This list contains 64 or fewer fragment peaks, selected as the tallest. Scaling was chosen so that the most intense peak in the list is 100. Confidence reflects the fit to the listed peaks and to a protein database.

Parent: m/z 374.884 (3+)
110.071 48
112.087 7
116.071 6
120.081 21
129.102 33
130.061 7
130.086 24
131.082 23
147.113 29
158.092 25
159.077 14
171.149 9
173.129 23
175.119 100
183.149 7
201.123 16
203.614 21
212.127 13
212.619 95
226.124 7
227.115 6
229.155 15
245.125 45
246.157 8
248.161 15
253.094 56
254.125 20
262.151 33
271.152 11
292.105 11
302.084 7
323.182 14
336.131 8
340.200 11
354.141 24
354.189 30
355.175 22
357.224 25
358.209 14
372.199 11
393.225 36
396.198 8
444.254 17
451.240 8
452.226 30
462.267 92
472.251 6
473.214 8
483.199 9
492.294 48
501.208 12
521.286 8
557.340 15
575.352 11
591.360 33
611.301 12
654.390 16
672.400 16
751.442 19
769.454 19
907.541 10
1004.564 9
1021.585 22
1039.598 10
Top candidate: no peptide assigned
Measured neutral mass: 1121.630 Da

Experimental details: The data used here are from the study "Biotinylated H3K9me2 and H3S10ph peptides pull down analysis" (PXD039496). The biological source of the sample is Mus musculus. Sample conditions: strain: EGFP-SSC cell line; material: spermatogonial stem cell lysate; treatment: H3S10ph peptide bait; time: 48 h differentiation co-culture; extract: biotin-streptavidin peptide pull-down, on-bead digest. enzyme=trypsin. Spectrometer: Orbitrap Fusion Lumos. The software merged each recognised isotope cluster into one peak at charge 1.